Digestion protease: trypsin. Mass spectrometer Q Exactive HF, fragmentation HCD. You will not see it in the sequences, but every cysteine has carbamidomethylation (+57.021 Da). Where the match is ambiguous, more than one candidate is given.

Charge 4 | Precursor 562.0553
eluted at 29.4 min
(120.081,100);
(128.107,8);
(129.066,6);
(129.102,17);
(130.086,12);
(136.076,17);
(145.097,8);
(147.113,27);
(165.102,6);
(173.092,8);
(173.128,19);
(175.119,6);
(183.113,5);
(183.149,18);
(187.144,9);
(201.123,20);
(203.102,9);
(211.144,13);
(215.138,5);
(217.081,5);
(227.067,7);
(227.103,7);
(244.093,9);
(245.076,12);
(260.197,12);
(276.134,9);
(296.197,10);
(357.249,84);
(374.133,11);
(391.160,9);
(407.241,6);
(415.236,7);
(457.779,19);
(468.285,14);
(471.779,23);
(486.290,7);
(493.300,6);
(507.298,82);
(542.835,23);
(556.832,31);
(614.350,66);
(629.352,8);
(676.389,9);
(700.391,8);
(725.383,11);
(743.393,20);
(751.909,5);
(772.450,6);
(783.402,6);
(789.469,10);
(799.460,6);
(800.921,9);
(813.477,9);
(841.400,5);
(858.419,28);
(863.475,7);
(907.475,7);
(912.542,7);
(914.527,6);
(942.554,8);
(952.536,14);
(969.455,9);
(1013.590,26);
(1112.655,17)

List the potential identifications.
#1 VTIALHHGLAVFQDEGAEPLK (99%)

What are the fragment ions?
  120.081 immonium F
  129.066 int. GA
  129.102 y1-H2O
  130.086 y1-NH3
  147.113 y1
  173.128 a2
  183.113 b2-H2O
  183.149 int. PL-CO
  187.144 int. TI-CO
  201.123 b2
  211.144 int. PL
  215.138 int. TI
  217.081 int. DE-CO
  227.067 int. DE-H2O
  227.103 int. EP
  244.093 int. QD
  245.076 int. DE
  260.197 y2
  276.134 int. FQ
  296.197 b3-H2O
  357.249 y3
  391.160 int. FQD
  415.236 b8^2
  468.285 y4-H2O
  471.779 b9^2
  486.290 y4
  507.298 b10^2
  556.832 b11^2
  614.350 y6
  725.383 y7-H2O
  743.393 y7
  751.909 b14^2
  772.450 b7
  841.400 y8-NH3
  858.419 y8
  942.554 b9
  969.455 y9-NH3
  1013.590 b10
  1112.655 b11

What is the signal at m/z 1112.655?
At m/z 1112.655: b11, corresponding to the first 11 residues (VTIALHHGLAV), charge 1+.

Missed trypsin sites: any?
No.

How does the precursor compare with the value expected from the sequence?
The expected m/z is 562.0548, making the error +0.8 ppm.

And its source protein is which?
Complement C4-A (C4A, P0C0L4), residues 1145 to 1165 (not unique: other genes encoding it, 1).